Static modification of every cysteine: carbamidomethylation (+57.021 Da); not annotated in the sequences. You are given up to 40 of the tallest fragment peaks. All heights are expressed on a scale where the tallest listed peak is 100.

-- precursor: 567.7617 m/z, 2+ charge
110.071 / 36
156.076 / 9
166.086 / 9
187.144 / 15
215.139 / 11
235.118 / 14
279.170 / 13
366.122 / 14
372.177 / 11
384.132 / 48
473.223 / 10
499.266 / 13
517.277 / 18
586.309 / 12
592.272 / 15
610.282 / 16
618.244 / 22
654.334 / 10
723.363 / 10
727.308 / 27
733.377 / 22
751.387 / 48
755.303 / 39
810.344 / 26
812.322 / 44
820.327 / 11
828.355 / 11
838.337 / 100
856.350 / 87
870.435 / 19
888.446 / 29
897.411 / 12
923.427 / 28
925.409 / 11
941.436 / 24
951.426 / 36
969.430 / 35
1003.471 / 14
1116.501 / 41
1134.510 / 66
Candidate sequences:
- MDHPHHTLF [99%]
PTMs: none; Molecular formula: C51H71N15O13S; Mass error: +1.1 ppm; Explained intensity: 79%; Bonds covered: 8 of 8; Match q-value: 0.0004; From protein: Serine-protein kinase ATM (ATM, Q13315); Location: 2550-2558; Measured neutral mass: 1133.509 Da; Residues the ladder does not order: none
Annotation: 838.337 -> b7-H2O; 856.350 -> b7; 1134.510 -> precursor; 751.387 -> y6; 384.132 -> b3; 755.303 -> b6; 110.071 -> immonium H; 951.426 -> b8-H2O; 969.430 -> b8; 888.446 -> y7; 727.308 -> a6; 941.436 -> a8; 733.377 -> y6-H2O; 618.244 -> b5; 870.435 -> y7-H2O; 517.277 -> y4; 187.144 -> TL-CO internal; 366.122 -> b3-H2O; 1003.471 -> y8; 235.118 -> HP internal; 499.266 -> y4-H2O; 279.170 -> y2; 586.309 -> PHHTL internal; 828.355 -> a7; 372.177 -> HPH internal; 215.139 -> TL internal; 473.223 -> PHHT internal; 654.334 -> y5; 166.086 -> y1

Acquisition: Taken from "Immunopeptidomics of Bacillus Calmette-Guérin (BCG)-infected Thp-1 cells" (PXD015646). Recorded for this sample: organism: Homo sapiens infected with Mycobacterium bovis BCG; strain: THP-1; material: macrophage-like cells (PMA-differentiated); treatment: infection with BCG-GFP; extract: HLA class I-bound peptides (W6/32 immunoprecipitation); fraction: pooled odd HPLC fractions. The workflow contained no protease digestion step. Spectrometer: Orbitrap Fusion Lumos.